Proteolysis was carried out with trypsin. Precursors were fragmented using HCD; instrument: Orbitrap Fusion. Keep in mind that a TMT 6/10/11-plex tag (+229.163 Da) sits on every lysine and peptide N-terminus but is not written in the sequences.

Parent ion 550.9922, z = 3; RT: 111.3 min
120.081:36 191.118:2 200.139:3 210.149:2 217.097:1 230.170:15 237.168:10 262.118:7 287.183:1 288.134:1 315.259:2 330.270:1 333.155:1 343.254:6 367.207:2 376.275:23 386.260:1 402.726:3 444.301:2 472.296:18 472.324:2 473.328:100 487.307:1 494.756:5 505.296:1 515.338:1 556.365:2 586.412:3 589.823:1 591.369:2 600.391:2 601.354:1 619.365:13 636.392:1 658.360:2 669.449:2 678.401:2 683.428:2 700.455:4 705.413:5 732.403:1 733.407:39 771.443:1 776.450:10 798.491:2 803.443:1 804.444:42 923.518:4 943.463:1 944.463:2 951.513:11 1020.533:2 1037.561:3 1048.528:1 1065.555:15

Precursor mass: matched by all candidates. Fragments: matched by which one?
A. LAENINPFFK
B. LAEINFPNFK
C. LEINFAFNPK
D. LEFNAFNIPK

Option D. Compare the matched b and y ions: 2 for A, 2 for B, 5 for C and 12 for D.

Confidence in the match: secure, 99%
Annotated peaks: {"473.328": "y2", "804.444": "b5", "733.407": "b4", "120.081": "imm. F", "376.275": "y1", "472.296": "b2", "1065.555": "b7", "230.170": "intact tag", "619.365": "b3", "951.513": "b6", "776.450": "a5", "237.168": "y2++", "262.118": "FN internal", "343.254": "b1", "705.413": "a4", "923.518": "a6", "700.455": "y4", "1037.561": "a7", "586.412": "y3", "591.369": "a3", "315.259": "a1", "683.428": "y4-NH3", "444.301": "a2", "601.354": "b3-H2O", "1048.528": "b7-NH3", "333.155": "FNA internal"}